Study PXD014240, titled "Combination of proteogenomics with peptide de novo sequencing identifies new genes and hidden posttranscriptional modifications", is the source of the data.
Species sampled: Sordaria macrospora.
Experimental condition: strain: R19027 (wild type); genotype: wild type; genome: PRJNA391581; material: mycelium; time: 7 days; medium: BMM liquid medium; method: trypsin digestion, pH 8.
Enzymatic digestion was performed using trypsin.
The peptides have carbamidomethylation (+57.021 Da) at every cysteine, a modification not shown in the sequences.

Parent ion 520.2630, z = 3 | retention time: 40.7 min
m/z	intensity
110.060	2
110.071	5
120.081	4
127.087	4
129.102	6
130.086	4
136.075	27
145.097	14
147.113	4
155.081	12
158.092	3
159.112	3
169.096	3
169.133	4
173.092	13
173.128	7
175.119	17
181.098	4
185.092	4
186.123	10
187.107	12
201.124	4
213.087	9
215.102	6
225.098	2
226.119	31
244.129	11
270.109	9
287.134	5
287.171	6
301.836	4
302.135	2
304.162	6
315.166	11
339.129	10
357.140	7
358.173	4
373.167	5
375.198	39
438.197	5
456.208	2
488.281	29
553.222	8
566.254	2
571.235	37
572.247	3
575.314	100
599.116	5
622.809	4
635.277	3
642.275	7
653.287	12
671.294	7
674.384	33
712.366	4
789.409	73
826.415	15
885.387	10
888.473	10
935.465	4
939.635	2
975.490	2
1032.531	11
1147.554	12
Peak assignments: y1 +R 175.119, y2 +E 304.162, y3 +A 375.198, y4 +L 488.281, y5 +S 575.314, y6 +V 674.384, y7 +D 789.409, y8 +V 888.473, y10 +GS 1032.531, y11 +D 1147.554, y12++ +P 622.809, b2 +AT 173.092, b3 +A 244.129, b4 +A 315.166, b8 671.294, b10 +VD 885.387, y1-NH3 158.092, y2-NH3 287.134, y3-NH3 358.173, b2-H2O 155.081, b3-H2O 226.119, b7-H2O 566.254, b8-H2O 653.287, a2 145.097, a4 287.171, internal SV-CO 159.112, internal AP 169.096, internal SL-CO 173.128, internal PD-CO 185.092, internal SV 187.107, internal SL 201.124, internal PD 213.087, internal VD 215.102, internal PDG 270.109, internal SVD 302.135, internal PDGS 357.140, internal PDGSV 456.208, internal PDGSVD 571.235
Candidate: ATAAPDGSVDVSLAER
Posterior probability: 99%
Modified residues: none
Calculated monoisotopic mass: 1557.7635 Da
Protein match: Ankyrin repeat protein nuc-2 (SMACR_06722, A0A8S8ZSB0)
Protein positions: 251-266
Precursor neutral mass: 1557.767 Da